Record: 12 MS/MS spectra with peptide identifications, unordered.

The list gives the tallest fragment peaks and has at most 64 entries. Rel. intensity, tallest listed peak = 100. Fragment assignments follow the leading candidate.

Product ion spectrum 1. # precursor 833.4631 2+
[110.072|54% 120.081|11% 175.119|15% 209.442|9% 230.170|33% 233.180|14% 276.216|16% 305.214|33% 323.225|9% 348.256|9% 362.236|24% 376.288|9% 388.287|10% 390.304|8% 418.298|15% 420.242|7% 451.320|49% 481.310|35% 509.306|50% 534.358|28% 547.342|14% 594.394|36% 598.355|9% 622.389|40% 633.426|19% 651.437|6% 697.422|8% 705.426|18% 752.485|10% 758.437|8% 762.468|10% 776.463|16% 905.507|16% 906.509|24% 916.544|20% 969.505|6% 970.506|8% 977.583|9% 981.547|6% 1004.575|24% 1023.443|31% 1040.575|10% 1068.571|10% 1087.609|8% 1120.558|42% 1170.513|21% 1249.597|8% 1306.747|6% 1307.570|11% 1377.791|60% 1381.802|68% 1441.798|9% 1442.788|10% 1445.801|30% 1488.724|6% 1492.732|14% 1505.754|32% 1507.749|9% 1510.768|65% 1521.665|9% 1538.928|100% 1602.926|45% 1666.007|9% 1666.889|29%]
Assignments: 120.081 is imm(F) | 305.214 is cleaved tag | 362.236 is b1 | 451.320 is y1 | 481.310 is a2 | 509.306 is b2 | 534.358 is y2-CH4SO | 594.394 is a3 | 598.355 is y2 | 622.389 is b3 | 633.426 is y3-CH4SO | 697.422 is y3 | 705.426 is b4-CH4SO | 762.468 is y4-CH4SO | 776.463 is b5-CH4SO | 905.507 is b6-CH4SO | 969.505 is b6 | 1004.575 is b7-CH4SO | 1040.575 is a7 | 1068.571 is b7
Call: [TMTpro]-GFIM[Oxidation]AEVM[Oxidation]K[TMTpro]
Certainty: 0.99
Runners-up: none
Precursor mass error: -0.6 ppm | Cleavages seen: 6 of 8 | Order taken from the database: M4-E6

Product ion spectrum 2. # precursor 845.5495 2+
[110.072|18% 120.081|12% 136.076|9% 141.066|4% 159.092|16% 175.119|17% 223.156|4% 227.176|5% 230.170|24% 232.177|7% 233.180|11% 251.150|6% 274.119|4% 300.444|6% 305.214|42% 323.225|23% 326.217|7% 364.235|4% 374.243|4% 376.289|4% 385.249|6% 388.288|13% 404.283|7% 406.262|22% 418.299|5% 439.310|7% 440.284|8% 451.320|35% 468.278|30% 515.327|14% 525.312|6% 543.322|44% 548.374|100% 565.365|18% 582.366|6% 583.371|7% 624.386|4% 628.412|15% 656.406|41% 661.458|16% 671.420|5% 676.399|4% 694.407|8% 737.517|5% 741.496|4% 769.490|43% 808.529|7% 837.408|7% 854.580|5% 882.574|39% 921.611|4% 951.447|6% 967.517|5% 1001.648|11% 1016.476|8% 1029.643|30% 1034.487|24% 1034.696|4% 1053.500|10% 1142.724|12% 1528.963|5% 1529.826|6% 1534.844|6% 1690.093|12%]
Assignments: 110.072 is imm(H) | 120.081 is imm(F) | 223.156 is internal-HI-CO | 227.176 is internal-IL | 251.150 is internal-HI | 305.214 is cleaved tag | 364.235 is internal-HIL | 374.243 is internal-LLF | 385.249 is b4²⁺ | 406.262 is b1 | 451.320 is y1 | 515.327 is b6²⁺ | 525.312 is b2-H2O | 543.322 is b2 | 548.374 is y2 | 628.412 is a3 | 656.406 is b3 | 661.458 is y3 | 741.496 is a4 | 769.490 is b4 | 808.529 is y4 | 854.580 is a5 | 882.574 is b5 | 921.611 is y5 | 1001.648 is a6 | 1029.643 is b6 | 1034.696 is y6 | 1142.724 is b7 | 1690.093 is parent
Call: [TMTpro]-THILLFLPK[TMTpro]
Certainty: 0.99
Runners-up: none
Precursor mass error: +0.4 ppm | Cleavages seen: 8 of 8 | Order taken from the database: none

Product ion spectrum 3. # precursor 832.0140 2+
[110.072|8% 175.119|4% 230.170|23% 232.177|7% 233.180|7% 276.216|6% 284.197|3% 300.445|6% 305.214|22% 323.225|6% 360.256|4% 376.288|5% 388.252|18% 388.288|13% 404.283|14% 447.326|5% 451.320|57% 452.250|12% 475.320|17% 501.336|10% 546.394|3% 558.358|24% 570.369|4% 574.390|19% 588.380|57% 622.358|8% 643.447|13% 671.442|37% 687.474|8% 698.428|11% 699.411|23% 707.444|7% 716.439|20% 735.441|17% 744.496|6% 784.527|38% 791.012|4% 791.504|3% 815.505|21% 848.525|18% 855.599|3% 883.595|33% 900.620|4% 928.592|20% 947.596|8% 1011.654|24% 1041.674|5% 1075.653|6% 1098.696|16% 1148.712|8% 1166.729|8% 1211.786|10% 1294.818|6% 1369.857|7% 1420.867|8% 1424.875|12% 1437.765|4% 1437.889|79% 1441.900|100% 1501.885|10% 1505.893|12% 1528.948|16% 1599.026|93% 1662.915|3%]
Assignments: 110.072 is imm(H) | 284.197 is internal-LGI | 305.214 is cleaved tag | 451.320 is y1 | 452.250 is b1 | 501.336 is b2-CH4SO | 558.358 is b3-CH4SO | 570.369 is y2-H2O | 588.380 is y2 | 622.358 is b3 | 671.442 is b4-CH4SO | 698.428 is y3-H2O | 699.411 is y3-NH3 | 707.444 is a4 | 716.439 is y3 | 735.441 is b4 | 784.527 is b5-CH4SO | 815.505 is y4 | 848.525 is b5 | 883.595 is b6-CH4SO | 928.592 is y5 | 947.596 is b6 | 1011.654 is b7-CH4SO | 1041.674 is y6 | 1075.653 is b7 | 1098.696 is y7 | 1148.712 is b8-CH4SO | 1211.786 is y8
Call: [TMTpro]-M[Oxidation]LGILVQHK[TMTpro]
Certainty: 0.99
Runners-up: none
Precursor mass error: -0.8 ppm | Cleavages seen: 8 of 8 | Order taken from the database: none

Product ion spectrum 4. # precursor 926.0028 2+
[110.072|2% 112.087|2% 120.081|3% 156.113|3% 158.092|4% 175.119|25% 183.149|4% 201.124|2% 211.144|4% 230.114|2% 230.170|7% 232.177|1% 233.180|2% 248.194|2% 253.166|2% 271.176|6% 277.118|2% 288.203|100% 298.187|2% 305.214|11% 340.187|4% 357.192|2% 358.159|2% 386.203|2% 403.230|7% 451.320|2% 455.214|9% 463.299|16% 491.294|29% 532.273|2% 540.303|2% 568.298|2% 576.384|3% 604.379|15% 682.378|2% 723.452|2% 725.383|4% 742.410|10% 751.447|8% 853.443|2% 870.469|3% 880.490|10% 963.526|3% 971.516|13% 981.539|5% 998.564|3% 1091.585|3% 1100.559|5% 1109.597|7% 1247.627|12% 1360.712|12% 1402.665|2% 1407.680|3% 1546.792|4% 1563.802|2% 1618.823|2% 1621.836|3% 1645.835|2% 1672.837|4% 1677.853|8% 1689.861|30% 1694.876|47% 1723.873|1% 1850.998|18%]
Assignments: 112.087 is imm(R-NH3) | 120.081 is imm(F) | 158.092 is y1-NH3 | 175.119 is y1 | 183.149 is internal-PL-CO | 211.144 is internal-PL | 230.114 is internal-TQ | 271.176 is y2-NH3 | 277.118 is internal-FE | 288.203 is y2 | 305.214 is cleaved tag | 340.187 is internal-PLE | 358.159 is internal-LED | 386.203 is y3-NH3 | 403.230 is y3 | 455.214 is internal-PLED | 463.299 is a1 | 491.294 is b1 | 532.273 is y4 | 568.298 is internal-PLEDI | 576.384 is a2 | 604.379 is b2 | 723.452 is a3 | 725.383 is y6-NH3 | 742.410 is y6 | 751.447 is b3 | 853.443 is y7-NH3 | 870.469 is y7 | 880.490 is b4 | 963.526 is b5-H2O | 971.516 is y8 | 981.539 is b5 | 1091.585 is b6-H2O | 1100.559 is y9 | 1109.597 is b6 | 1247.627 is y10 | 1360.712 is y11 | 1563.802 is b10 | 1850.998 is parent
Call: [TMTpro]-WIFETQPLEDIR
Certainty: 0.99
Runners-up: none
Precursor mass error: +0.6 ppm | Cleavages seen: 10 of 11 | Order taken from the database: P7-L8

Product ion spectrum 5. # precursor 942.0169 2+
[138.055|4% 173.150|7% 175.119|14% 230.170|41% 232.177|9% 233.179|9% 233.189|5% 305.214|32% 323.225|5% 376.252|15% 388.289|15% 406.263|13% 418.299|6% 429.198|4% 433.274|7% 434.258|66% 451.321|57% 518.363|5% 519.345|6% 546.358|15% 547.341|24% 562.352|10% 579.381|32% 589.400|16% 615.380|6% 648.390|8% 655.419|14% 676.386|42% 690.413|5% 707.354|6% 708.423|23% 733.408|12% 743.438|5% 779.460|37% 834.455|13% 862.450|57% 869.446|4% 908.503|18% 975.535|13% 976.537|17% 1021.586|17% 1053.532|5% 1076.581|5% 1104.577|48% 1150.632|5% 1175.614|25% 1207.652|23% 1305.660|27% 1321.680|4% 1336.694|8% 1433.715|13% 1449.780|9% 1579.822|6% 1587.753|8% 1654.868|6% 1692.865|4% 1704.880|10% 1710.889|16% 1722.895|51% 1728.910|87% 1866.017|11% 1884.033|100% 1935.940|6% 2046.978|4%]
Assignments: 305.214 is cleaved tag | 406.263 is a1 | 429.198 is internal-LEGE | 434.258 is b1 | 451.321 is y1 | 519.345 is a2 | 547.341 is b2 | 562.352 is y2-NH3 | 579.381 is y2 | 648.390 is a3 | 676.386 is b3 | 690.413 is y3-H2O | 708.423 is y3 | 733.408 is b4 | 779.460 is y4 | 834.455 is a5 | 862.450 is b5 | 908.503 is y5 | 975.535 is b6 | 1021.586 is y6 | 1076.581 is a7 | 1104.577 is b7 | 1150.632 is y7 | 1175.614 is b8 | 1207.652 is y8 | 1336.694 is y9 | 1449.780 is y10
Call: [TMTpro]-ELEGELEAEQK[TMTpro]
Certainty: 0.99
Runners-up: none
Precursor mass error: +0.6 ppm | Cleavages seen: 10 of 10 | Order taken from the database: none

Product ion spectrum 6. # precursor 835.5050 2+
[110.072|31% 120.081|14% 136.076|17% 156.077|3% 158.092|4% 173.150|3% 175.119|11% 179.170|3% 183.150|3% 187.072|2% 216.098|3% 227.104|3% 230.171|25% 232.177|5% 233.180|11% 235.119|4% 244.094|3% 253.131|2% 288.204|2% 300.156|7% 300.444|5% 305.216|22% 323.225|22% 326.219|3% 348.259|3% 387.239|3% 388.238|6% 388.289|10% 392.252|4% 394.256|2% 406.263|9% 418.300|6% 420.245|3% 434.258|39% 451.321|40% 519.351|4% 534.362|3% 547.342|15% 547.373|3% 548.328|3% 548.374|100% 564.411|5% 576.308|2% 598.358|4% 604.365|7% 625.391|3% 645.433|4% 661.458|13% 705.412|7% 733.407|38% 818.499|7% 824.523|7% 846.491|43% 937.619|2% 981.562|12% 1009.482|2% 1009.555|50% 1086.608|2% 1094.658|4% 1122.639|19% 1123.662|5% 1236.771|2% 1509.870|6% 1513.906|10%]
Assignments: 136.076 is imm(Y) | 187.072 is internal-GE | 300.156 is internal-IGE | 305.216 is cleaved tag | 406.263 is a1 | 434.258 is b1 | 451.321 is y1 | 519.351 is a2 | 547.342 is b2 | 548.374 is y2 | 604.365 is b3 | 661.458 is y3 | 705.412 is a4 | 733.407 is b4 | 818.499 is a5 | 824.523 is y4 | 846.491 is b5 | 981.562 is a6 | 1009.555 is b6 | 1122.639 is b7 | 1123.662 is y7
Call: [TMTpro]-EIGELYLPK[TMTpro]
Certainty: 0.99
Runners-up: none
Precursor mass error: +0.4 ppm | Cleavages seen: 8 of 8 | Order taken from the database: none

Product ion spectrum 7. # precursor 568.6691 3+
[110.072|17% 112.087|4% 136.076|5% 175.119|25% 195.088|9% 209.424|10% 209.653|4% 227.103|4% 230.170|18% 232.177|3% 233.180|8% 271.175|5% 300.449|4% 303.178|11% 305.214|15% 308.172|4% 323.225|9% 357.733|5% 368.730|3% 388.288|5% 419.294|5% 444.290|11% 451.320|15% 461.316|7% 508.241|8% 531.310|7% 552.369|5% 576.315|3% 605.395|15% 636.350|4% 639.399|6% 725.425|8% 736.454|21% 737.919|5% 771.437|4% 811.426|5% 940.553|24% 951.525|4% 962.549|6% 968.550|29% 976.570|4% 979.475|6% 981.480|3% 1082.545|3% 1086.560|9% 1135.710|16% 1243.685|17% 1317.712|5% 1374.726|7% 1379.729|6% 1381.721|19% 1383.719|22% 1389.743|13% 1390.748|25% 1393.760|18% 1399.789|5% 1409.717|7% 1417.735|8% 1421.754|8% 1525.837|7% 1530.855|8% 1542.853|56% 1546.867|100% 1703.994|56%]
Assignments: 112.087 is imm(R-NH3) | 271.175 is b2-NH3²⁺ | 305.214 is cleaved tag | 368.730 is y4²⁺ | 451.320 is y1 | 461.316 is b1 | 552.369 is y2 | 639.399 is y3 | 725.425 is b4-NH3 | 736.454 is y4 | 940.553 is a6 | 951.525 is b6-NH3 | 962.549 is y6 | 968.550 is b6 | 1243.685 is y9 | 1703.994 is parent
Call: [TMTpro]-RPPSPEPSTK[TMTpro]
Certainty: 0.99
Runners-up: none
Precursor mass error: -0.5 ppm | Cleavages seen: 6 of 9 | Order taken from the database: P2-S4, P5-E6

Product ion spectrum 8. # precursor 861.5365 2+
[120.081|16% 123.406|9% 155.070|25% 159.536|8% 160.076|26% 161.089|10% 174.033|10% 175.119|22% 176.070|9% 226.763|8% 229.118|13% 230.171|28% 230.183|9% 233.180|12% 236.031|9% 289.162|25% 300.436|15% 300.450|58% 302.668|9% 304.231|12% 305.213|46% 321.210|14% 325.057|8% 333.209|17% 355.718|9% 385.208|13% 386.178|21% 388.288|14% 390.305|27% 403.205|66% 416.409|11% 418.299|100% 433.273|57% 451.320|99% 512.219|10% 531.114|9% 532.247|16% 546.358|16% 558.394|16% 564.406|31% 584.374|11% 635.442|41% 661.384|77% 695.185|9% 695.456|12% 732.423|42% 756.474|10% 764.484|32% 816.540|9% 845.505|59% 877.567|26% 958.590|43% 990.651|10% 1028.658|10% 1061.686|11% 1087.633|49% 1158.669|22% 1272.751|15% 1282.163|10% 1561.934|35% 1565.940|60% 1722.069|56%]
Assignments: 305.213 is cleaved tag | 433.273 is b1 | 451.320 is y1 | 546.358 is b2 | 564.406 is y2 | 635.442 is y3 | 661.384 is b3 | 732.423 is b4 | 764.484 is y4 | 845.505 is b5 | 877.567 is y5 | 958.590 is b6 | 990.651 is y6 | 1061.686 is y7 | 1087.633 is b7 | 1158.669 is b8 | 1722.069 is parent
Call: [TMTpro]-QLDALLEALK[TMTpro]
Certainty: 0.99
Runners-up: none
Precursor mass error: +0.0 ppm | Cleavages seen: 9 of 9 | Order taken from the database: none

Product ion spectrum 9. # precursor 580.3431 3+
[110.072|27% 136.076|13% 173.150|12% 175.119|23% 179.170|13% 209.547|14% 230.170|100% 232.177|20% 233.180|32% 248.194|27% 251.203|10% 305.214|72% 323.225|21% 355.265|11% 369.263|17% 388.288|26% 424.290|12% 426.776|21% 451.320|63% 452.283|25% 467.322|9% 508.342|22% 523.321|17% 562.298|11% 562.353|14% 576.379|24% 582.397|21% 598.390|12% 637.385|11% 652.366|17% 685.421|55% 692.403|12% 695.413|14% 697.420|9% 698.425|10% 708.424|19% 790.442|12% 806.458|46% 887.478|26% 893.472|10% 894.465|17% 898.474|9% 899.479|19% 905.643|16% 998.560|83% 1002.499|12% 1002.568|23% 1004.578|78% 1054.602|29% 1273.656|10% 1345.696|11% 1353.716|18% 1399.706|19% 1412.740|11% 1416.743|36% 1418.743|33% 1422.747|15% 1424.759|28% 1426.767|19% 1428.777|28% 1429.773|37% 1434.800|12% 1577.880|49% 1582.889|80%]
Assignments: 305.214 is cleaved tag | 369.263 is b1²⁺ | 426.776 is b2²⁺ | 451.320 is y1 | 598.390 is y2 | 685.421 is y3 | 887.478 is y5 | 1002.499 is y6 | 1054.602 is b4
Call: [TMTpro]-K[TMTpro]DSDSFK[TMTpro]
Certainty: 0.90
Runners-up: none
Precursor mass error: -0.5 ppm | Cleavages seen: 5 of 6 | Order taken from the database: S3-D4

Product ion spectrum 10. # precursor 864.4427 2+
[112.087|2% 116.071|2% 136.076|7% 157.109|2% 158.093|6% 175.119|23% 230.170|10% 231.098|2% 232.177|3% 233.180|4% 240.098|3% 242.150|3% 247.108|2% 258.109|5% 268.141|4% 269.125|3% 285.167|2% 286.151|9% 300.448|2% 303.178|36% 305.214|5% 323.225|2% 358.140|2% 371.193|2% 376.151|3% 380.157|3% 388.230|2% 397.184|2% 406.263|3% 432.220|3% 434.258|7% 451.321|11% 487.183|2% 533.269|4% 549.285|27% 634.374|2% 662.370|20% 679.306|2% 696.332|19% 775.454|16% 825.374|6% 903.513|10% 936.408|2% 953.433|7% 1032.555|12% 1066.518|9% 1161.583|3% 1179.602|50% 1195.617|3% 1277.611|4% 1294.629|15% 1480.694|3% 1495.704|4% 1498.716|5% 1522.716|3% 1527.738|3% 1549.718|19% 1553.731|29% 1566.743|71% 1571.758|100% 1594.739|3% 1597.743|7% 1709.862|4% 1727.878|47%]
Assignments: 112.087 is imm(R-NH3) | 136.076 is imm(Y) | 157.109 is y1-H2O | 158.093 is y1-NH3 | 175.119 is y1 | 231.098 is internal-TE | 240.098 is internal-QE-H2O | 242.150 is internal-LQ | 258.109 is internal-QE | 285.167 is y2-H2O | 286.151 is y2-NH3 | 303.178 is y2 | 305.214 is cleaved tag | 371.193 is internal-LQE | 406.263 is a1 | 432.220 is y3 | 434.258 is b1 | 533.269 is y4 | 549.285 is b2 | 634.374 is a3 | 662.370 is b3 | 679.306 is y5-NH3 | 696.332 is y5 | 775.454 is b4 | 825.374 is y6 | 903.513 is b5 | 936.408 is y7-NH3 | 953.433 is y7 | 1032.555 is b6 | 1066.518 is y8 | 1161.583 is y9-H2O | 1179.602 is y9 | 1195.617 is b7 | 1277.611 is y10-NH3 | 1294.629 is y10 | 1727.878 is parent
Call: [TMTpro]-EDLLQEYTEQR
Certainty: 0.99
Runners-up: none
Precursor mass error: +0.6 ppm | Cleavages seen: 10 of 10 | Order taken from the database: none

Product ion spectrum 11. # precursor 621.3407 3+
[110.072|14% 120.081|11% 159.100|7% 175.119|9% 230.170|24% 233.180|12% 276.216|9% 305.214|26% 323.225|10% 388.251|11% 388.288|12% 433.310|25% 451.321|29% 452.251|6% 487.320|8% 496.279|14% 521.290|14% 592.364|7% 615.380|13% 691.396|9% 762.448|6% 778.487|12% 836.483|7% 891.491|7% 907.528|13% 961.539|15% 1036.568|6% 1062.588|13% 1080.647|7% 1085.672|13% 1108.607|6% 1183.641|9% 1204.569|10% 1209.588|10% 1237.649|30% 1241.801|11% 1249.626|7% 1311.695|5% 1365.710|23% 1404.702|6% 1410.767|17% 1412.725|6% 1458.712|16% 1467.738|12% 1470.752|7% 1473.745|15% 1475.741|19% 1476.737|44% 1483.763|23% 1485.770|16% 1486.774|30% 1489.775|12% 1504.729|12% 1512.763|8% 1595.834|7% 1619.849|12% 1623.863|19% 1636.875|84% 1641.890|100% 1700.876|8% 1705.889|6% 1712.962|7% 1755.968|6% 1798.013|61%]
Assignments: 120.081 is imm(F) | 305.214 is cleaved tag | 433.310 is y1-H2O | 451.321 is y1 | 452.251 is b1 | 487.320 is b2-CH4SO | 615.380 is b3-CH4SO | 762.448 is b4-CH4SO | 778.487 is y4 | 891.491 is b5-CH4SO | 907.528 is y5 | 1036.568 is y6 | 1183.641 is y7 | 1311.695 is y8 | 1410.767 is y9
Call: [TMTpro]-M[Oxidation]VQFEENGRK[TMTpro]
Certainty: 0.90
Runners-up: none
Precursor mass error: -0.6 ppm | Cleavages seen: 7 of 9 | Order taken from the database: N7-R9

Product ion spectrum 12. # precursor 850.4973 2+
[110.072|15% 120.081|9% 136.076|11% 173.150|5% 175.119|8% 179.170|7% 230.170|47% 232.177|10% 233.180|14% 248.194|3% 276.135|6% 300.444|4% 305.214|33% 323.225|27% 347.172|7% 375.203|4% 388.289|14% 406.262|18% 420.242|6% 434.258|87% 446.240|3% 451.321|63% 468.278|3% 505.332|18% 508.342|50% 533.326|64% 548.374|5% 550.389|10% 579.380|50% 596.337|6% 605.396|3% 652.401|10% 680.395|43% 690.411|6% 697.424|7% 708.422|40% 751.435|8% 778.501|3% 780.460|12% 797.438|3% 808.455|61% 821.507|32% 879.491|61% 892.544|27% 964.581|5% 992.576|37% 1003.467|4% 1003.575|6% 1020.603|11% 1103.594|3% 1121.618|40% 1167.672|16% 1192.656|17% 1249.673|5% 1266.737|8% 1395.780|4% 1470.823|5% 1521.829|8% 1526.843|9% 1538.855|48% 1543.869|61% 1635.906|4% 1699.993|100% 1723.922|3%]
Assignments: 120.081 is imm(F) | 276.135 is internal-FQ | 305.214 is cleaved tag | 347.172 is internal-FQA | 375.203 is internal-VFQ | 406.262 is a1 | 434.258 is b1 | 446.240 is internal-VFQA | 451.321 is y1 | 505.332 is a2 | 508.342 is y2 | 533.326 is b2 | 579.380 is y3 | 652.401 is a3 | 680.395 is b3 | 690.411 is y4-H2O | 708.422 is y4 | 780.460 is a4 | 808.455 is b4 | 821.507 is y5 | 879.491 is b5 | 892.544 is y6 | 964.581 is a6 | 992.576 is b6 | 1003.575 is y7-NH3 | 1020.603 is y7 | 1121.618 is b7 | 1167.672 is y8 | 1192.656 is b8 | 1249.673 is b9 | 1266.737 is y9 | 1699.993 is parent
Call: [TMTpro]-EVFQALEAGK[TMTpro]
Certainty: 0.99
Runners-up: none
Precursor mass error: -0.1 ppm | Cleavages seen: 9 of 9 | Order taken from the database: none

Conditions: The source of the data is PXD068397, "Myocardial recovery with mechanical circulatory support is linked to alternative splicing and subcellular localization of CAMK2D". Sample origin: Homo sapiens. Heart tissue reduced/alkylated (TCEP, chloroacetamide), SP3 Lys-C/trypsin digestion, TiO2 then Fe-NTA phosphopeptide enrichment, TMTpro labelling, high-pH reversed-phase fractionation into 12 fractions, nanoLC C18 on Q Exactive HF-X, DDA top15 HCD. For digestion, trypsin was used. Analysis was carried out on Q Exactive HF-X. Where isotope peaks gave a fragment's charge, it was converted to its singly charged m/z.